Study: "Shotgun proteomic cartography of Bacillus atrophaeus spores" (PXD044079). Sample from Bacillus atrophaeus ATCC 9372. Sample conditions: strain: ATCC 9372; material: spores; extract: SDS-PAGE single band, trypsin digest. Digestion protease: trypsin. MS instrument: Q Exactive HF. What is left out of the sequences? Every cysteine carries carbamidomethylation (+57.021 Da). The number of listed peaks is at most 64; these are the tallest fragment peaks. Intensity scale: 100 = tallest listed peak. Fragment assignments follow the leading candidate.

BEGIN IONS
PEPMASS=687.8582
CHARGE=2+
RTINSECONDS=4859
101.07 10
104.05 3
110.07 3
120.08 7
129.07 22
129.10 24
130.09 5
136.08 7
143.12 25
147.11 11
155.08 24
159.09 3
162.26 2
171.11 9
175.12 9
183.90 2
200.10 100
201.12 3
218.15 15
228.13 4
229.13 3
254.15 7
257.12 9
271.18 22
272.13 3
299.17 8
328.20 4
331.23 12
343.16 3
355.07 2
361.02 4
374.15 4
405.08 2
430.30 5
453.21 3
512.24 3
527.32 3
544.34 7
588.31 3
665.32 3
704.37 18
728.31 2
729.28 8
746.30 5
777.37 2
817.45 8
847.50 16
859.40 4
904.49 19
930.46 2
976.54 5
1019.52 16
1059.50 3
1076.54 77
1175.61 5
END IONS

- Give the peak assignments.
  y1	147.11
y2	218.15
y3	331.23
y4	430.30
y5	544.34
y6	704.37
y7	817.45
y8	904.49
y9	1019.52
y10	1076.54
y11	1175.61
y11 2+	588.31
b2	129.07
b3	200.10
b4	299.17
y1-H2O	129.10
y1-NH3	130.09
y2-NH3	201.12
y5-NH3	527.32
y10-NH3	1059.50
b6-H2O	453.21
a2	101.07
a4	271.18
internal-AV-CO	143.12
internal-AV	171.11
internal-AVG	228.13
internal-AVGD	343.16
internal-CNV	374.15

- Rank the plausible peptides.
  GAAVGDSLCNVLAK
Confidence: very high